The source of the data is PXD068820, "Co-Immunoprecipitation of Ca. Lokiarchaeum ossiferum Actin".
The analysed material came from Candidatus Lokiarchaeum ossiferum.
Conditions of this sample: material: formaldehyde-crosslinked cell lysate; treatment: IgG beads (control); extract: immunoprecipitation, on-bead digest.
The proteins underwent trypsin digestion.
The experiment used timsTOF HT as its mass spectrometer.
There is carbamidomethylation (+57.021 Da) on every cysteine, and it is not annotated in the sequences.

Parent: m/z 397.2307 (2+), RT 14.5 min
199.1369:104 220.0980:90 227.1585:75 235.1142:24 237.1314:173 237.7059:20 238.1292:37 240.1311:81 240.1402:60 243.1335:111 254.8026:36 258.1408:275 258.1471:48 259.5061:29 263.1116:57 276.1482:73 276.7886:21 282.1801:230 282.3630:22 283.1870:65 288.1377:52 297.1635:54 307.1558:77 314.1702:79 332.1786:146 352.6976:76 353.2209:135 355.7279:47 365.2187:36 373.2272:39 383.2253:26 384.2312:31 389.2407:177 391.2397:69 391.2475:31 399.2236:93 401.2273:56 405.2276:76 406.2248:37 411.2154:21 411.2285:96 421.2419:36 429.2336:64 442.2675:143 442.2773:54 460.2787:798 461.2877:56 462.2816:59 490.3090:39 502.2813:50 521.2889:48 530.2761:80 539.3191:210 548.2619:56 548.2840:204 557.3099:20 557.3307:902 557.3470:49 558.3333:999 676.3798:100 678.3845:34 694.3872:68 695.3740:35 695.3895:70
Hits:
* VHPALEK (high, 90%)
Mods: none; Chemical formula: C36H60N10O10; Theoretical neutral mass: 792.4494 Da; Mass error: -3.2 ppm; Backbone bonds with an ion: 4 of 6; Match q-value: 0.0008; Protein match: Uncharacterized protein (NEF87_004536, A0ABY6HXJ6); Residues: 57-63; Protein's organism: Candidatus Lokiarchaeum; Observed mass: 792.447 Da
Peak assignments:
389.2407 y3
460.2787 y4
557.3307 y5
694.3872 y6
237.1314 b2
405.2276 b4
258.1471 y2-H2O
442.2675 y4-H2O
539.3191 y5-H2O
676.3798 y6-H2O
282.1801 int(PAL)
314.1702 int(ALE)